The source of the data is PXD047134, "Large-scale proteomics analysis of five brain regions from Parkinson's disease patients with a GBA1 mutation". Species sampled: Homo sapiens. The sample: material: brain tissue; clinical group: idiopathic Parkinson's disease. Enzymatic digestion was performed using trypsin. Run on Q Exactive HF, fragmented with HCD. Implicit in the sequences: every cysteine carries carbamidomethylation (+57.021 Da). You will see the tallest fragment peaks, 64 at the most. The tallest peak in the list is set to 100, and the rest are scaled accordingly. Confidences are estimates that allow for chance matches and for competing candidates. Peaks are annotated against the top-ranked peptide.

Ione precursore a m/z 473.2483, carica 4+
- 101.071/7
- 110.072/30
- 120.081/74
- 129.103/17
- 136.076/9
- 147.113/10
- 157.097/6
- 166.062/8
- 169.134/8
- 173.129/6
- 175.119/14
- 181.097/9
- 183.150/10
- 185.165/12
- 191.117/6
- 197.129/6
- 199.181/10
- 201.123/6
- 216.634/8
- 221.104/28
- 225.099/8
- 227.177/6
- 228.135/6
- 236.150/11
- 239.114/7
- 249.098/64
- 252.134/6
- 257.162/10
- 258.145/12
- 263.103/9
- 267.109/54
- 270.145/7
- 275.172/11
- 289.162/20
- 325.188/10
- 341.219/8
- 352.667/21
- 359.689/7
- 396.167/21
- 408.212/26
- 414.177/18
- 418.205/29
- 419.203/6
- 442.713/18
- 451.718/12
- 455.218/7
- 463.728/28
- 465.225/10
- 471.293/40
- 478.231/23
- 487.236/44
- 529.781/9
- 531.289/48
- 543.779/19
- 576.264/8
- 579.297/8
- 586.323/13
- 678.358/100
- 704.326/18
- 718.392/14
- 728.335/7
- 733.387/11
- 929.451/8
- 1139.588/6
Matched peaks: y1 147.113; y2 275.172; y4 471.293; y4 2+ 236.150; y5 586.323; y6 733.387; b5 576.264; b6 704.326; b6 2+ 352.667; b8 2+ 451.718; b9 2+ 487.236; b10 2+ 543.779; b11 2+ 579.297; y1-H2O 129.103; y2-H2O 257.162; y2-NH3 258.145; b8-H2O 2+ 442.713; b9-H2O 2+ 478.231; internal PTA-H2O 252.134; internal PTA 270.145; internal PVQ 325.188; imm. Q 101.071; imm. H 110.072; imm. F 120.081
Match: HGFPHQPTALAFDPVQK
Confidence: 99%
PTMs: none
Chemical formula: C88H128N24O23
Monoisotopic mass: 1888.9584 Da
Explained intensity: 40%
Backbone bonds with an ion: 10 of 16
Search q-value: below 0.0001
Source protein: Syntaxin-binding protein 5-like (STXBP5L, Q9Y2K9)
Location: 67-83
Precursor neutral mass: 1888.964 Da